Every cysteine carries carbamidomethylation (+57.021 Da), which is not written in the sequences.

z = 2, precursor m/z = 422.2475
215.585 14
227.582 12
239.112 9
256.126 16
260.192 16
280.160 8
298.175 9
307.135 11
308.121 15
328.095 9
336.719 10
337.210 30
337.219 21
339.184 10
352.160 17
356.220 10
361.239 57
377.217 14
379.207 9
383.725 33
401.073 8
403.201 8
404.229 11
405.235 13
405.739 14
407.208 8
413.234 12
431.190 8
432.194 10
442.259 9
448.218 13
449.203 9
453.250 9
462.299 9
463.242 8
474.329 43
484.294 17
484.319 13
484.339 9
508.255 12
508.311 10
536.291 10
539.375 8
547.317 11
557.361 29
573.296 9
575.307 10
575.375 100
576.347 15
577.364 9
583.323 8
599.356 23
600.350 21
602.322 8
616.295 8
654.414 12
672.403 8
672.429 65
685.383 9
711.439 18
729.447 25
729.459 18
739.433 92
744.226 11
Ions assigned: y2 (260.19); y6^2 (336.72); b4-H2O (352.16); y7-H2O^2 (356.22); y3 (361.24); y4 (474.33); y5-H2O (557.36); y5 (575.38); y6-H2O (654.41); y6 (672.43); y7-H2O (711.44); y7 (729.45)
Best hit: NGPTLTLK
Match probability: 99%
Mass error: -6.8 ppm | Bonds covered: 6 of 7 | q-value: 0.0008 | Protein match: Lipoprotein (CCNA_03168, A0A0H3CE45) | Residues: 81-88 | Protein's organism: Caulobacter vibrioides

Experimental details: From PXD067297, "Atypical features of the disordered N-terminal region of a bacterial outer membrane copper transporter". The biological source of the sample is Caulobacter vibrioides NA1000. The protease used was trypsin. MS/MS acquired on timsTOF Pro.